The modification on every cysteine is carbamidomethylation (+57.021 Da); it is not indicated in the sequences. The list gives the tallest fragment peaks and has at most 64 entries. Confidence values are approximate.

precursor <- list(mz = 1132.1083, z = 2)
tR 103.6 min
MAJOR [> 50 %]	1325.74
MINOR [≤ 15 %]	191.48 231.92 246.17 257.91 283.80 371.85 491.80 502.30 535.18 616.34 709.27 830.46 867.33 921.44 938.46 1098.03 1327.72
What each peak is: {"y12": 1325.74, "y7": 830.46, "y5": 616.34, "b10": 938.46, "y4": 502.30}
Proposed sequence: VLNGPDGEGVPEAVVTLNNQIK [60%]

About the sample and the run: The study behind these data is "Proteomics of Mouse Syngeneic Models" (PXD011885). Material from Mus musculus was analysed. Sample details: strain: LLCsr; tumor type: lung cancer; extract: membrane-enriched fraction. The sample was digested using trypsin. For these measurements the instrument was Q Exactive and fragmentation was done by HCD.